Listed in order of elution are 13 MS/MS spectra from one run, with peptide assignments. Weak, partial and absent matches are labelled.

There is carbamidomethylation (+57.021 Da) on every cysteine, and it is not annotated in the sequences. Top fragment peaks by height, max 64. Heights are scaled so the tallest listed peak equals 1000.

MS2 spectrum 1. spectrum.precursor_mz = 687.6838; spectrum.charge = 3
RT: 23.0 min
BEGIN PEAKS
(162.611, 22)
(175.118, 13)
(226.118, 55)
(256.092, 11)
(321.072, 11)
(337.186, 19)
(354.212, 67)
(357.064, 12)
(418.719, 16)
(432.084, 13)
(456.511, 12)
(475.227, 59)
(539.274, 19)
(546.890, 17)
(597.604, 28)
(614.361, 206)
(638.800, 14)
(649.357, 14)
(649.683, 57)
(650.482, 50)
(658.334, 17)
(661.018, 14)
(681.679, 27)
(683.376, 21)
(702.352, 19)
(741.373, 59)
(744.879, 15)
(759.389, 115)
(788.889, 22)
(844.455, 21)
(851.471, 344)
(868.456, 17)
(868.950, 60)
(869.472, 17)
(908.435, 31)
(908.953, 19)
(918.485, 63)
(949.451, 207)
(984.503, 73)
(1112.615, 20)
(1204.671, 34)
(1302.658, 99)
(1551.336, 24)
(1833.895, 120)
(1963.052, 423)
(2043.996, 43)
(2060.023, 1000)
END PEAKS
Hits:
1. KVEETATPQKPAS[+79.9663]PQLTR	99%
Calculated monoisotopic mass: 2060.0303 Da
Intensity explained: 45%
Protein match: Coronin (LOC113049269, A0A6P6K5Z6)
Observed mass: 2060.030 Da
Peak annotations:
mz,ion
175.118,y1
614.361,y5
949.451,y8
475.227,y8²⁺
539.274,y9²⁺
1302.658,y11
702.352,y12²⁺
1833.895,y16
658.334,b6
759.389,b7
984.503,b9
1112.615,b10
683.376,y6-H3PO4
851.471,y8-H3PO4
1204.671,y11-H3PO4
868.456,y16-H3PO4²⁺
908.435,y16-H2O²⁺
741.373,b7-H2O
844.455,b16-H3PO4²⁺
681.679,p-H2O³⁺
226.118,internal PQ
354.212,internal PQK

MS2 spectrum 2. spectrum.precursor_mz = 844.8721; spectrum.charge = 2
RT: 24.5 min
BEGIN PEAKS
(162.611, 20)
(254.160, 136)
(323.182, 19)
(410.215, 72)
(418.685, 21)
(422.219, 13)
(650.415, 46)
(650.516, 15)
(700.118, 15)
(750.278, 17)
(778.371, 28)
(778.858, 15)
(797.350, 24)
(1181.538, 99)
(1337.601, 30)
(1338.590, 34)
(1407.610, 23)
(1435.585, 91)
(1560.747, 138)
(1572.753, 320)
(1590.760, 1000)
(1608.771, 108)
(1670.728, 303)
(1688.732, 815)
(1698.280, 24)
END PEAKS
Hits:
1. RPSS[+79.9663]PSSNSSLGGYGR	40%
2. RPS[+79.9663]SPSSNSSLGGYGR	15%
Observed mass: 1687.730 Da
Peak annotations (top candidate):
mz,ion
1181.538,y12
1435.585,y14
254.160,b2
778.371,y8-H2O
1337.601,y14-H3PO4
323.182,b3-H2O
410.215,b4-H3PO4
1688.732,p

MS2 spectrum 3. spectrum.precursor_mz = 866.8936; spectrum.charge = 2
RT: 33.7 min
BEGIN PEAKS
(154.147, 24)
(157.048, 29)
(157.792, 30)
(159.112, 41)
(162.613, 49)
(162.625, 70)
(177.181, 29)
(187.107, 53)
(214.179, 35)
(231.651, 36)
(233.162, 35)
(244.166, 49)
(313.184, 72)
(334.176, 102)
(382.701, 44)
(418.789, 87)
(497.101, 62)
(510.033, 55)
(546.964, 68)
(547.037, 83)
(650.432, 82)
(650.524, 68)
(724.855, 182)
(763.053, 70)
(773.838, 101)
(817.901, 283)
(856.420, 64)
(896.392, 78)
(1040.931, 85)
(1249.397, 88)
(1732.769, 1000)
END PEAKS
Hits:
1. SVFLNNTESSDKS[+79.9663]PK	80%
Observed mass: 1731.773 Da
Peak annotations:
mz,ion
244.166,y2
773.838,y13²⁺
187.107,b2
334.176,b3
313.184,y3-H3PO4
724.855,y13-H3PO4²⁺
159.112,a2
817.901,p-H3PO4²⁺
1732.769,p

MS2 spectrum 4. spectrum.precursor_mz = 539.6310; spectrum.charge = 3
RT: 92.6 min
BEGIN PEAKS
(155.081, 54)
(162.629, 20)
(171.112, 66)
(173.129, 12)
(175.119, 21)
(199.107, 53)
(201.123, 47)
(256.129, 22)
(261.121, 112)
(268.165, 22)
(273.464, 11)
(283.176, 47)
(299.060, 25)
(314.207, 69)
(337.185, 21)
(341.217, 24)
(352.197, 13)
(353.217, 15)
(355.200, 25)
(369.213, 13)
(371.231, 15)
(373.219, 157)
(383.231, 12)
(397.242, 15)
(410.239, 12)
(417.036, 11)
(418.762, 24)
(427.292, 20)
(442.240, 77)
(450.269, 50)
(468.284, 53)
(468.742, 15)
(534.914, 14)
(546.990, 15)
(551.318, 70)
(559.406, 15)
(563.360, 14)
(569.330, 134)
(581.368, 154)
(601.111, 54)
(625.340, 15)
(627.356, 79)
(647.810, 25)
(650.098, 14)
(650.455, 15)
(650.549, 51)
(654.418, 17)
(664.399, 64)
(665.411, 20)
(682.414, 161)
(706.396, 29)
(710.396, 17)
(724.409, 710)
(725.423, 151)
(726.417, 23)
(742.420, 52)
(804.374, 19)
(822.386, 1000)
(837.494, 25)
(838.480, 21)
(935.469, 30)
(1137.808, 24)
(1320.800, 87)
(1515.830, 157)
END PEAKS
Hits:
1. TPGISLIIPGKS[+79.9663]PTR	99%
Calculated monoisotopic mass: 1615.8699 Da
Intensity explained: 79%
Observed mass: 1615.871 Da
Peak annotations:
mz,ion
175.119,y1
373.219,y3
822.386,y7
935.469,y8
1515.830,y14
199.107,b2
256.129,b3
369.213,b4
569.330,b6
682.414,b7
442.240,y4-H3PO4
627.356,y6-H3PO4
724.409,y7-H3PO4
804.374,y7-H2O
837.494,y8-H3PO4
1320.800,y13-H3PO4
551.318,b6-H2O
664.399,b7-H2O
171.112,a2
341.217,a4
654.418,a7
155.081,internal PG
173.129,internal IS-CO
201.123,internal IS
268.165,internal PGI
283.176,internal PGK
314.207,internal ISL
355.200,internal PGIS
371.231,internal GISL
427.292,internal ISLI
468.284,internal PGISL
581.368,internal PGISLI

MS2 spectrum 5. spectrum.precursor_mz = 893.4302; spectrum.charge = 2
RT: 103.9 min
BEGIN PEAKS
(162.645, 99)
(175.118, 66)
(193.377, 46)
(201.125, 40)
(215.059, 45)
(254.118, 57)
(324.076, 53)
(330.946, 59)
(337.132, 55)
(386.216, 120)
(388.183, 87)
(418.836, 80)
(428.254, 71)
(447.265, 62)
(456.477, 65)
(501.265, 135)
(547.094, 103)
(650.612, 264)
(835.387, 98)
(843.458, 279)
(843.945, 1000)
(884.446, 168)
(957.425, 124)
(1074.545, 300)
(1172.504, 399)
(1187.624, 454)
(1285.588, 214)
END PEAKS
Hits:
1. TSQALLSQLYQS[+79.9663]PNR	90%
Calculated monoisotopic mass: 1784.8458 Da
Intensity explained: 43%
Observed mass: 1784.846 Da
Peak annotations:
mz,ion
175.118,y1
386.216,y3
957.425,y7
1172.504,y9
1285.588,y10
388.183,b4
501.265,b5
1074.545,y9-H3PO4
1187.624,y10-H3PO4
201.125,internal LS

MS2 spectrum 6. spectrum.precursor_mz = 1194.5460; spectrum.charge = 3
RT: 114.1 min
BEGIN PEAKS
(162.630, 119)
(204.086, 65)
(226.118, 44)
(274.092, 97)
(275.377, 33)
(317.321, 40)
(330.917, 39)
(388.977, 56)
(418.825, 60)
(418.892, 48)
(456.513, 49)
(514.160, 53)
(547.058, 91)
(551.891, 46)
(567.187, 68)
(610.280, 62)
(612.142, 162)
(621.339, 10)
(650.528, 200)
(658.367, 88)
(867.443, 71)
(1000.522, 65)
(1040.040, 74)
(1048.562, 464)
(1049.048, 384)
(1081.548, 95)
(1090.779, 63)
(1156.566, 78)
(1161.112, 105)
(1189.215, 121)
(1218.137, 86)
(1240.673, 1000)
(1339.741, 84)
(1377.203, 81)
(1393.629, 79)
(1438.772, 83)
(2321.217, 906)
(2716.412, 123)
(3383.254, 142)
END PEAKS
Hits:
1. QS[+79.9663]SMDAEGNFNPQPADTSSVVVPEKLDHFINK	30%
2. QSS[+79.9663]MDAEGNFNPQPADTSSVVVPEKLDHFINK	30%
Observed mass: 3580.616 Da
Peak annotations (top candidate):
mz,ion
658.367,y5
1240.673,y10
1339.741,y11
1048.562,y19²⁺
2321.217,y21
1161.112,y21²⁺
1218.137,y22²⁺
1377.203,y25²⁺
1040.040,y19-NH3²⁺
612.142,b5-NH3
226.118,internal PQ

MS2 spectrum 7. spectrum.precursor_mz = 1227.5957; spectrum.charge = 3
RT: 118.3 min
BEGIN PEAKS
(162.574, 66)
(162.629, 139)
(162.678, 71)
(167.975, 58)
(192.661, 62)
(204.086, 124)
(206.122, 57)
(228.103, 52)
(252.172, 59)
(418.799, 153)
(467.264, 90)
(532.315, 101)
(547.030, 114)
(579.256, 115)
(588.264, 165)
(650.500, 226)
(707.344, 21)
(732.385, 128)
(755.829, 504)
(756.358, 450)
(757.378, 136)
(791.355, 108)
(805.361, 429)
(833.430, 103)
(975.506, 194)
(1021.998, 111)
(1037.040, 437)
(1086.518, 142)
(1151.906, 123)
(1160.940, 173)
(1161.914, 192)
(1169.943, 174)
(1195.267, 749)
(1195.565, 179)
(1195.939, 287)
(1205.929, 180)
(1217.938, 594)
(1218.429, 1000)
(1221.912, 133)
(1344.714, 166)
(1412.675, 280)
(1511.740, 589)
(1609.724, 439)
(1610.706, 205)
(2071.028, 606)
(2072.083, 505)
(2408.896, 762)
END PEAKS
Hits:
1. RIQS[+79.9663]DVTHSAMFGVPVSQSTQQLQAATAEASLNK	35%
2. RIQSDVTHS[+79.9663]AMFGVPVSQSTQQLQAATAEASLNK	25%
3. RIQSDVT[+79.9663]HSAMFGVPVSQSTQQLQAATAEASLNK	25%
Protein match: non-specific serine/threonine protein kinase (LOC113110274, A0A6P6Q9D8)
Observed mass: 3679.765 Da
Peak annotations (top candidate):
mz,ion
532.315,y5
732.385,y7
833.430,y8
975.506,y10
1344.714,y13
2072.083,y20
588.264,b10²⁺
755.829,b13²⁺
1609.724,b14
805.361,b14²⁺
467.264,b4-H3PO4
579.256,b10-H2O²⁺
1412.675,b13-H3PO4
1511.740,b14-H3PO4
1221.912,p-NH3³⁺

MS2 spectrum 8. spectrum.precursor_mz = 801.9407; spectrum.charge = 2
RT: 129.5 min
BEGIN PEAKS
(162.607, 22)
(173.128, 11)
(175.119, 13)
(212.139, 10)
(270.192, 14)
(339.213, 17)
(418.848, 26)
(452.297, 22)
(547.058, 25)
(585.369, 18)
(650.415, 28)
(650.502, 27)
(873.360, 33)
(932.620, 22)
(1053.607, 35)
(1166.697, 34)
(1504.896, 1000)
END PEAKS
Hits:
1. RLS[+79.9663]LPGLLSQVSPR	90%
Calculated monoisotopic mass: 1601.8654 Da
Intensity explained: 10%
Protein match: Alsin isoform X4 (als2b, A0A6P6KCS7)
Observed mass: 1601.867 Da
Peak annotations:
mz,ion
175.119,y1
1053.607,y10
1166.697,y11
270.192,b2
339.213,b3-H3PO4
452.297,b4-H3PO4

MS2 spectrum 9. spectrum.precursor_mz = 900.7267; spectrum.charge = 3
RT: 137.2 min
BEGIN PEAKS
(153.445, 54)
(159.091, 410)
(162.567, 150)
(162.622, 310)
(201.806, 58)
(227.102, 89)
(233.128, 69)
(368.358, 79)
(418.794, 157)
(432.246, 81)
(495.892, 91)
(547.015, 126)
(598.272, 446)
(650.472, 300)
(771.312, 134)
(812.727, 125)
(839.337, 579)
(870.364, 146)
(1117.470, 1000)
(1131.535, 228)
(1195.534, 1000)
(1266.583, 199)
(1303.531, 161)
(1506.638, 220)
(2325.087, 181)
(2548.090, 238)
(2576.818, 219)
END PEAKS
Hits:
1. RDS[+79.9663]FIGTPYWMAPEVVM[+15.9949]CETSK	45%
2. RDSFIGT[+79.9663]PYWMAPEVVM[+15.9949]CETSK	35%
3. RDSFIGTPY[+79.9663]WMAPEVVM[+15.9949]CETSK	5%
Observed mass: 2699.158 Da
Peak annotations (top candidate):
mz,ion
771.312,y6
870.364,y7
1195.534,y10
598.272,y10²⁺
1266.583,y11
1131.535,y19²⁺
1117.470,b9
1303.531,b10
839.337,b7-H2O
227.102,internal PE
159.091,immonium W

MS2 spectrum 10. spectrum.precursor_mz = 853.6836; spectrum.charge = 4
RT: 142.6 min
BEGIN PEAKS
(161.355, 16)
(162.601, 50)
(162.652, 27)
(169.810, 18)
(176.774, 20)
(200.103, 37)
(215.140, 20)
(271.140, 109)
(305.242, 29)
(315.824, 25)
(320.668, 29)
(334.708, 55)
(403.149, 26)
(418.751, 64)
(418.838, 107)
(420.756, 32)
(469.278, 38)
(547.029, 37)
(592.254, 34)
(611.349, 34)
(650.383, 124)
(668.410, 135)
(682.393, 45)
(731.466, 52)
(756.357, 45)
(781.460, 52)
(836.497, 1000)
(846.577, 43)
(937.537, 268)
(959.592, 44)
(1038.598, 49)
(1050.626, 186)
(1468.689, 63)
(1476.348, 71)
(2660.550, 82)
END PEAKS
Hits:
1. AQAVLQAVSAVQEGGS[+79.9663]PSSAAGESVLTPAPSPVLR	55%
2. AQAVLQAVSAVQEGGSPS[+79.9663]SAAGESVLTPAPSPVLR	10%
3. AQAVLQAVSAVQEGGSPSS[+79.9663]AAGESVLTPAPSPVLR	10%
4. AQAVLQAVSAVQEGGSPSSAAGES[+79.9663]VLTPAPSPVLR	10%
Observed mass: 3410.705 Da
Peak annotations (top candidate):
mz,ion
668.410,y6
334.708,y6²⁺
836.497,y8
418.751,y8²⁺
937.537,y9
469.278,y9²⁺
1050.626,y10
200.103,b2
271.140,b3
611.349,b6
682.393,b7
781.460,b8
1038.598,b11
215.140,internal LT

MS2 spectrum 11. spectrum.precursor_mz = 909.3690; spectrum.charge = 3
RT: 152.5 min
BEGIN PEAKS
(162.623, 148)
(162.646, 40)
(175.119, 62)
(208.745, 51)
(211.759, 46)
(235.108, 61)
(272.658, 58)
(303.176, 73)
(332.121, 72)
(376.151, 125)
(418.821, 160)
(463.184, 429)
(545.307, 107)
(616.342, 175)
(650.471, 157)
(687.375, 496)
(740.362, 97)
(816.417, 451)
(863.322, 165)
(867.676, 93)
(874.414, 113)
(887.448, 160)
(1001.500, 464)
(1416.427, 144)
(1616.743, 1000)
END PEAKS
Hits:
1. [+42.0106]-ADFSSS[+79.9663]FDMPSAGSSENAEAAELQR	35%
2. [+42.0106]-ADFSS[+79.9663]SFDMPSAGSSENAEAAELQR	25%
3. [+42.0106]-ADFSSSFDMPSAGS[+79.9663]SENAEAAELQR	15%
4. [+42.0106]-ADFSSSFDMPS[+79.9663]AGSSENAEAAELQR	10%
Protein match: Mitochondrial import inner membrane translocase subunit (timm8b, A0A6P6K6C6)
Observed mass: 2725.085 Da
Peak annotations (top candidate):
mz,ion
175.119,y1
303.176,y2
545.307,y4
616.342,y5
687.375,y6
816.417,y7
887.448,y8
1001.500,y9
1616.743,y16
874.414,y17²⁺
376.151,b3
463.184,b4
235.108,internal FS

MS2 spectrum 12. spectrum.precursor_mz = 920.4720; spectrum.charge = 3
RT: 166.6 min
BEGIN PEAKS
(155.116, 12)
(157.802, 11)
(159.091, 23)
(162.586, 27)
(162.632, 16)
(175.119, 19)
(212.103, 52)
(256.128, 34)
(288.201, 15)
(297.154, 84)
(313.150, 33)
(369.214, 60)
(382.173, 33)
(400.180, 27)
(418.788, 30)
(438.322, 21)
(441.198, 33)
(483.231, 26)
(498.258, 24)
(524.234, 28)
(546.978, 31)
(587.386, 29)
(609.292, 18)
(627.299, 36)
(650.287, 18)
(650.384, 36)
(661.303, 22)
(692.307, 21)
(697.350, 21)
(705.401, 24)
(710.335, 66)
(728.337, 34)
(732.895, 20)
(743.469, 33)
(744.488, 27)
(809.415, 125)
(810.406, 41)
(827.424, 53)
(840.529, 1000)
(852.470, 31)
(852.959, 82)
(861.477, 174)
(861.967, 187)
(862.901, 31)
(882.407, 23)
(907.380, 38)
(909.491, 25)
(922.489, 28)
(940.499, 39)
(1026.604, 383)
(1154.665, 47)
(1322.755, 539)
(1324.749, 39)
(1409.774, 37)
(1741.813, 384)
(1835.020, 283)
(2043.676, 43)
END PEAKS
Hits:
1. S[+79.9663]VSIEETVLPNTSPAQWPGVSVLLR	60%
2. SVS[+79.9663]IEETVLPNTSPAQWPGVSVLLR	35%
Observed mass: 2758.394 Da
Peak annotations (top candidate):
mz,ion
175.119,y1
288.201,y2
587.386,y5
743.469,y7
840.529,y8
1026.604,y9
1154.665,y10
1322.755,y12
1409.774,y13
705.401,y13²⁺
861.477,y16²⁺
1835.020,y17
852.470,y16-H2O²⁺
852.959,y16-NH3²⁺
909.491,y17-NH3²⁺
256.128,b3-H3PO4
369.214,b4-H3PO4
498.258,b5-H3PO4
627.299,b6-H3PO4
728.337,b7-H3PO4
827.424,b8-H3PO4
907.380,b8-H2O
940.499,b9-H3PO4
212.103,internal PN
297.154,internal PAQ
313.150,internal PNT
400.180,internal PNTS
483.231,internal PAQW
159.091,immonium W

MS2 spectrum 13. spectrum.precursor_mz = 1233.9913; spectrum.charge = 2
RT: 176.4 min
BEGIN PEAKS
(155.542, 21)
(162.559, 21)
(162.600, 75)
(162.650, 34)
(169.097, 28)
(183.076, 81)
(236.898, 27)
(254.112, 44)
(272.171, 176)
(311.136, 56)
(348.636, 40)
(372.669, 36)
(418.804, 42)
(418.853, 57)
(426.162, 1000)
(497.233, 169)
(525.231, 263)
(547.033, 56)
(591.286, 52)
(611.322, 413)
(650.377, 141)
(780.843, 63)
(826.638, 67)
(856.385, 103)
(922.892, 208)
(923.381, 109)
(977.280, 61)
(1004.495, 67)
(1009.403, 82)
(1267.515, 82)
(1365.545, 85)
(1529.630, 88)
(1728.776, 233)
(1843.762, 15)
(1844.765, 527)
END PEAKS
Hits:
1. [+42.0106]-S[+79.9663]AAGDVPAFFQNMGSSS[+79.9663]PNQPR	70%
2. [+42.0106]-S[+79.9663]AAGDVPAFFQNMGS[+79.9663]SSPNQPR	15%
3. [+42.0106]-S[+79.9663]AAGDVPAFFQNMGSS[+79.9663]SPNQPR	5%
Observed mass: 2465.968 Da
Peak annotations (top candidate):
mz,ion
272.171,y2
611.322,y5
1009.403,y9
1529.630,y13
1844.765,y16
922.892,y16²⁺
183.076,b2-H3PO4
254.112,b3-H3PO4
311.136,b4-H3PO4
426.162,b5-H3PO4
525.231,b6-H3PO4
169.097,internal PA
591.286,internal PAFFQ

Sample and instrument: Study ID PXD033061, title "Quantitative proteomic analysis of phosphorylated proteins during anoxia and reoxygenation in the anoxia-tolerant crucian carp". In terms of species, the sample is from Carassius carassius. Brain tissue lysed, acetone-precipitated, reduced, alkylated and trypsin-digested; phosphopeptides enriched on TiO2; nano-LC C18 50 cm, 180 min gradient; Q Exactive data-dependent top-10 HCD, label-free quantitation. Recorded for this sample: material: brain; extract: phosphopeptides (TiO2 enrichment). Enzymatic digestion was performed using trypsin. Run on Q Exactive.